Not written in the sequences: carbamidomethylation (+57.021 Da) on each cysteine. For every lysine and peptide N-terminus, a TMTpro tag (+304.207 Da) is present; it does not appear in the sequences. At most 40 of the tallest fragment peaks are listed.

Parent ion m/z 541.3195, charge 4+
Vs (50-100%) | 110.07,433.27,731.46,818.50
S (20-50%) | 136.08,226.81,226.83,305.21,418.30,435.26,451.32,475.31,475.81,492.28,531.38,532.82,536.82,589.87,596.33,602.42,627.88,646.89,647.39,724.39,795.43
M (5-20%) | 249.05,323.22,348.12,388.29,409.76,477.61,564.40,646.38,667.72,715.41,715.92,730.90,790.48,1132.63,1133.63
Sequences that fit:
1) QYQAIVLSHPGGGVK (99%)
Modified residues: only the fixed ones | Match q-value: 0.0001 | Observed mass: 2161.249 Da
Peaks accounted for: imm H = 110.07; imm Y = 136.08; whole tag = 305.21; y6^2 = 409.76; b1 = 433.27; y1 = 451.32; prec-H2O^4 = 536.82; b2 = 596.33; y10^2 = 627.88; b3 = 724.39; b4 = 795.43; y6 = 818.50

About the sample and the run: Protein digestion was performed with trypsin. Recorded on Orbitrap Fusion Lumos.